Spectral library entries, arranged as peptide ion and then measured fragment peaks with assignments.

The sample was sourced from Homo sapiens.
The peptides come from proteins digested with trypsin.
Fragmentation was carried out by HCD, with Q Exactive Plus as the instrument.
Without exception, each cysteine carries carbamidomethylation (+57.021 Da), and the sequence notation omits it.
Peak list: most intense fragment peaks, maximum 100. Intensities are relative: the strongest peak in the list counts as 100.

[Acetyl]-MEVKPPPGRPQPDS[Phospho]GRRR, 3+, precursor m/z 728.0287
> 101.072 3 <imm Q>
> 102.055 22 <imm E>
> 104.053 5 <imm M>
> 110.071 3
> 112.087 6 <imm R-NH3>
> 126.056 2
> 129.102 100
> 129.112 3 <imm R>
> 130.087 3
> 136.075 2
> 145.061 3
> 146.063 15 <a1>
> 147.113 5
> 156.076 3
> 157.108 3 <y1-H2O>
> 158.093 2 <y1-NH3>
> 174.044 3
> 174.058 54 <b1>
> 175.119 33 <y1>
> 183.149 2
> 200.103 6
> 201.123 5
> 216.097 6
> 226.156 2
> 228.170 13
> 244.166 3 <y3++>
> 251.149 2
> 275.171 2
> 286.175 2
> 303.101 86 <b2>
> 307.185 20 <y5-H3PO4++>
> 341.218 2
> 373.218 6
> 374.173 7 <a3>
> 402.169 8 <b3>
> 443.203 2
> 467.347 2
> 471.721 2
> 486.599 6
> 504.943 2
> 505.284 3 <internal PPPGR>
> 507.266 2
> 513.277 3
> 518.950 26
> 551.611 2
> 555.642 2
> 561.646 8
> 571.335 2
> 578.328 3
> 579.314 2
> 594.996 2
> 596.338 10
> 602.309 7
> 602.810 7
> 613.361 15 <y5-H3PO4>
> 627.312 6 <b5>
> 632.019 2
> 646.328 2
> 666.352 3
> 669.854 9 <b12-H2O++>
> 678.376 14
> 678.863 14 <b12++>
> 679.339 7
> 681.360 8
> 683.356 2
> 689.365 10
> 690.024 6
> 690.864 8
> 695.366 28 <p-H3PO4+++>
> 699.384 2
> 699.872 6
> 708.382 3
> 711.349 2 <y5>
> 712.341 2
> 720.384 6
> 735.897 3
> 738.892 6
> 739.395 11
> 739.871 2
> 747.904 22
> 756.910 35
> 759.913 3
> 760.409 12
> 760.896 10
> 768.916 35
> 769.411 39
> 777.920 62 <y14-H3PO4++>
> 826.906 5 <y14++>
> 832.967 3
> 833.449 2
> 842.467 5
> 845.438 2
> 934.474 3
> 941.462 3
> 942.481 20
> 959.505 9
> 1012.498 2
> 1024.936 2
> 1071.558 2
> 1217.631 2
Est. probability: 99%

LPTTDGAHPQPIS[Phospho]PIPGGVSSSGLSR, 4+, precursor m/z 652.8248
> 101.071 16 <imm Q>
> 102.055 43
> 104.053 5
> 110.072 39 <imm H>
> 112.087 6 <imm R-NH3>
> 115.087 20
> 116.071 6
> 120.081 26
> 127.087 27
> 129.066 14
> 129.102 83
> 130.086 18
> 133.086 7
> 136.075 19
> 139.087 18
> 141.066 5
> 141.102 12
> 147.112 26
> 155.081 65
> 157.097 18
> 158.092 20 <y1-NH3>
> 159.076 6
> 163.123 12
> 167.081 33
> 169.097 15
> 171.112 18
> 173.128 14
> 175.119 59 <y1>
> 181.097 5
> 183.149 74 <a2>
> 185.092 21
> 185.164 6
> 187.071 6
> 195.076 5
> 199.107 25
> 201.124 12
> 203.103 5
> 211.144 24 <b2>
> 212.103 100 <internal PGG>
> 226.118 28
> 240.134 14
> 241.082 12
> 245.124 7 <y2-NH3>
> 252.170 31
> 280.165 36
> 282.144 7
> 283.176 60
> 287.671 5
> 311.172 22 <internal PGGV>
> 335.169 6
> 345.174 11 <internal SSGL>
> 349.223 15
> 357.213 14
> 359.241 7
> 363.179 5 <internal HPQ>
> 365.255 5
> 369.176 6
> 377.218 15
> 378.142 13 <internal PIS[Phospho]>
> 415.182 6 <internal PTTD>
> 418.546 20
> 432.257 16 <y4>
> 453.209 16
> 456.241 13
> 456.294 12
> 456.574 16
> 462.307 29
> 482.201 5
> 502.261 42 <y11++>
> 509.751 15 <b10++>
> 519.290 22 <y5>
> 544.271 5
> 560.284 13
> 579.281 5
> 583.246 6
> 583.781 6
> 592.792 17
> 606.320 24 <y6>
> 616.382 26
> 627.316 13
> 640.818 13
> 641.319 18
> 649.330 7 <b13-H3PO4++>
> 657.324 6
> 675.329 5 <y20+++>
> 680.298 16
> 683.863 6
> 693.351 100 <y7>
> 765.383 7 <a8>
> 792.419 7 <y8>
> 793.385 22 <b8>
> 808.353 7
> 849.449 25 <y9>
> 888.436 5
> 905.407 14
> 906.464 67 <y10>
> 1003.519 40 <y11>
> 1018.489 15 <b10>
> 1019.506 6
> 1184.554 5
Est. probability: 99%

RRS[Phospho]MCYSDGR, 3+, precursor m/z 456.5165
> 102.055 4
> 103.496 2
> 110.072 34
> 112.087 26 <imm R-NH3>
> 113.071 2
> 113.923 2
> 115.087 16
> 116.017 5
> 116.071 10
> 120.081 3
> 124.128 3
> 126.671 2
> 129.102 19
> 131.956 2
> 133.043 14 <imm C(cam)>
> 136.076 41 <imm Y>
> 139.097 2
> 148.595 6 <b2-NH3++>
> 153.102 3
> 157.108 19 <b2++>
> 158.092 14 <y1-NH3>
> 166.113 10
> 175.119 47 <y1>
> 176.555 3
> 177.621 4
> 178.114 3
> 183.149 3
> 185.104 4
> 191.619 30 <b3-H3PO4++>
> 195.113 3
> 210.626 5
> 212.425 2
> 215.114 5 <y2-NH3>
> 226.609 11
> 230.126 19
> 232.096 2 <b3-NH3++>
> 232.117 3
> 232.140 100 <y2>
> 234.649 3
> 240.607 12 <b3++>
> 244.138 3
> 248.648 4
> 249.097 3
> 254.161 4
> 255.145 3
> 257.138 6 <b4-H3PO4++>
> 257.658 2
> 259.377 2
> 268.176 11
> 271.187 4
> 272.171 3
> 276.167 3
> 285.642 3
> 296.105 3
> 299.175 2
> 314.643 5
> 315.196 2
> 322.187 38
> 323.154 4
> 329.192 3
> 332.159 4
> 340.639 3
> 347.167 9 <y3>
> 357.669 4
> 365.206 3
> 370.674 6
> 372.143 4
> 403.877 29
> 404.689 4
> 406.876 6
> 409.550 15
> 409.884 17
> 412.223 4
> 412.547 24
> 418.225 26
> 423.856 31 <p-H3PO4+++>
> 428.371 2
> 429.860 48
> 434.199 21 <y4>
> 439.233 9
> 444.237 2
> 453.674 3
> 459.245 23
> 485.319 4
> 496.235 5
> 511.201 5
> 514.252 3
> 519.712 18 <b8-H3PO4++>
> 528.717 25
> 548.726 3
> 557.234 3 <y9-H3PO4++>
> 587.023 3
> 597.261 19 <y5>
> 657.305 3
> 740.348 3
> 757.281 3
> 888.329 4 <y7>
Est. probability: 99%